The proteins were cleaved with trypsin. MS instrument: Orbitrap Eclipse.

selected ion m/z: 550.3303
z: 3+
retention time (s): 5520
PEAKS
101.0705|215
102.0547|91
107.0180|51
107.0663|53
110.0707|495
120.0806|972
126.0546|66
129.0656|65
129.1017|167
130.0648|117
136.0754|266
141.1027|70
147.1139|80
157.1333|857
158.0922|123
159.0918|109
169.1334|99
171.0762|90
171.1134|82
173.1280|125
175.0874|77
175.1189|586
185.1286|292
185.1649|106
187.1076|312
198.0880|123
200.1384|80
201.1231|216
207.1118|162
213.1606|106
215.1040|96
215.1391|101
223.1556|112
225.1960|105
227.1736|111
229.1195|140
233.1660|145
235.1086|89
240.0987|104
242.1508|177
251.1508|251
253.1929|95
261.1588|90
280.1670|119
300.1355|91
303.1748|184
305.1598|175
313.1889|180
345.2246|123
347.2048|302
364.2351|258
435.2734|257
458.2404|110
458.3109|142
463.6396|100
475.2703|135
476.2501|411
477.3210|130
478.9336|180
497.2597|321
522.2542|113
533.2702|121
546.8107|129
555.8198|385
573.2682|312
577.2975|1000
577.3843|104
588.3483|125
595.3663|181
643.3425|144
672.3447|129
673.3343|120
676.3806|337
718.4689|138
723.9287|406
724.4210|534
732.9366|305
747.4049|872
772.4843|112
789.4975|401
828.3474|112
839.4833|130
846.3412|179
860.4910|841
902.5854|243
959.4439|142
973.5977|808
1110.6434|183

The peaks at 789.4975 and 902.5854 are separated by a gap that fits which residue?
The residue matching the gap of 113.0879 is leucine or isoleucine (L/I), residue mass 113.0841.

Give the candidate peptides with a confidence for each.
ALQILHLLAVTEATR
Assignment confidence: high, 99%

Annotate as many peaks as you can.
* 101.0705 = imm(Q)
* 102.0547 = imm(E)
* 110.0707 = imm(H)
* 157.1333 = a2
* 158.0922 = y1-17
* 171.1134 = internal-AV
* 173.1280 = internal-VT-28
* 175.1189 = y1
* 185.1286 = b2
* 201.1231 = internal-VT
* 223.1556 = internal-LH-28
* 242.1508 = internal-LQ
* 251.1508 = internal-LH
* 313.1889 = b3
* 347.2048 = y3
* 364.2351 = internal-ILH
* 435.2734 = internal-HLLA
* 458.2404 = y4-18
* 476.2501 = y4
* 477.3210 = internal-ILHL
* 546.8107 = y10-18^2
* 555.8198 = y10^2
* 577.2975 = y5
* 723.9287 = y13-18^2
* 724.4210 = y13-17^2
* 732.9366 = y13^2
* 747.4049 = y7
* 772.4843 = b7-17
* 789.4975 = b7
* 860.4910 = y8
* 902.5854 = b8
* 1110.6434 = y10